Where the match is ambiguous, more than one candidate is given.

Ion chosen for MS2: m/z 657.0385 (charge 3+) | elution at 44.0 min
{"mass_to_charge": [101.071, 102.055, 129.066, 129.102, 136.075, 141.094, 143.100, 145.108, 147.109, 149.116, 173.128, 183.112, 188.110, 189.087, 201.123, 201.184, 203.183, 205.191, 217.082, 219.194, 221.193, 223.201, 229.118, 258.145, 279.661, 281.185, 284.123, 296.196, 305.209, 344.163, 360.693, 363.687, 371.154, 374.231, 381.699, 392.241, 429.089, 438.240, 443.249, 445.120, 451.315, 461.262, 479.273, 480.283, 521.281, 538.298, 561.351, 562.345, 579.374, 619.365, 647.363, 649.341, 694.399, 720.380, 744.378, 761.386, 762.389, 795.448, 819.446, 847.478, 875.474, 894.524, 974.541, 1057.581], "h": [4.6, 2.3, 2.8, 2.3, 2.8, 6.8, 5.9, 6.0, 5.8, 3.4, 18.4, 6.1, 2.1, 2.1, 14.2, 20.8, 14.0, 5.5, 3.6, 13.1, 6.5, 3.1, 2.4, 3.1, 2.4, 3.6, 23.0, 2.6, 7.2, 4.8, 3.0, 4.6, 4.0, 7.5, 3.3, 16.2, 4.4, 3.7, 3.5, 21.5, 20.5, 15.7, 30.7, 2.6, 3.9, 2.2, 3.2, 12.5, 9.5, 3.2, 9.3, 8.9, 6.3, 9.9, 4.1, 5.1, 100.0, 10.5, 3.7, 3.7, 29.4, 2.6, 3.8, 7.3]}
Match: (itraq8)-SSPADLVTVTDQK(itraq8)
Confidence: 99%
Mods: an iTRAQ 8-plex tag on the N-terminus and an iTRAQ 8-plex tag on K13; Formula: C71[13C]14H145N21[15N]2O29; Calculated monoisotopic mass: 1968.0989 Da; Intensity explained: 64%; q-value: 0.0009; Neutral mass: 1968.094 Da; Residues whose order the peaks leave open: P3-A4, T8-V9
Marked peaks:
101.071,Q immonium
173.128,VT-CO internal
183.112,VT-H2O internal
189.087,TD-CO internal
201.123,VT internal
217.082,TD internal
229.118,DL internal
284.123,PAD internal
305.209,whole tag
371.154,SPAD internal
392.241,b1
451.315,y1
461.262,b2-H2O
479.273,b2
480.283,b2 M+1
562.345,y2-NH3
579.374,y2
619.365,a4
647.363,b4
694.399,y3
744.378,b5-H2O
762.389,b5
795.448,y4
847.478,a6
875.474,b6
974.541,b7
1057.581,b8-H2O

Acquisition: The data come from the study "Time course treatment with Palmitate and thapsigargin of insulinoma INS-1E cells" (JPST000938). Species of origin: Rattus rattus. Conditions of this sample: material: INS-1E insulinoma cells; strain: INS-1E. The protease used was trypsin. MS2 spectra: HCD, acquired on LTQ Orbitrap Velos.